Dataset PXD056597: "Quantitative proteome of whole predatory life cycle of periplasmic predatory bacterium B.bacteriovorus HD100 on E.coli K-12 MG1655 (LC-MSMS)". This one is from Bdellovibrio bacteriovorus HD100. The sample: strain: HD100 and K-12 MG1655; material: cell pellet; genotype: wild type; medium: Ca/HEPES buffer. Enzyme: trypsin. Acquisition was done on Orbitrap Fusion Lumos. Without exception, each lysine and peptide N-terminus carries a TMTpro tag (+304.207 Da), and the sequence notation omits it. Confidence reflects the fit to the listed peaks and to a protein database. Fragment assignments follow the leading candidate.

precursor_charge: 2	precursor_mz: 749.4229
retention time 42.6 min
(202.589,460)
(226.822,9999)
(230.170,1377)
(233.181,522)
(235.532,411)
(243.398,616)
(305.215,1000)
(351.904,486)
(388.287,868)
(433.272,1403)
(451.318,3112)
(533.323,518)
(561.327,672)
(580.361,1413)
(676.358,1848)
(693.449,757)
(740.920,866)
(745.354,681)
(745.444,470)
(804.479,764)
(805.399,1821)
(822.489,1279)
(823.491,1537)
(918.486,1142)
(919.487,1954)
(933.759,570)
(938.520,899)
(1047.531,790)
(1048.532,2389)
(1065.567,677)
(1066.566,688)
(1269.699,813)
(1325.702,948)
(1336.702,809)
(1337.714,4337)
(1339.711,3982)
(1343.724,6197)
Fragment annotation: y1 +K at 451.318 | y2 +E at 580.361 | y3 +I at 693.449 | y4 +E at 822.489 | y6 +QD at 1065.567 | b1 +Q at 433.272 | b2 +Q at 561.327 | b3 +D at 676.358 | b4 +E at 805.399 | b5 +I at 918.486 | b6 +E at 1047.531 | y4-H2O at 804.479 | y6-NH3 at 1048.532 | precursor-NH3++ at 740.920 | intact tag at 305.215 | y6 M+1 at 1066.566
Suggested sequence: QQDEIEK (prob. 0.99)
Mods: only the fixed ones; Formula: C52[13C]14H110N12[15N]4O22; Monoisotopic mass: 1496.8332 Da; Precursor mass error: -1.3 ppm; Bonds covered: 6 of 6; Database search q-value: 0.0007; Protein: Lipoprotein (Bd2690, Q6MJS8); Taxon: Bdellovibrio bacteriovorus; Neutral mass: 1496.831 Da; Order not fixed by the main ion series: none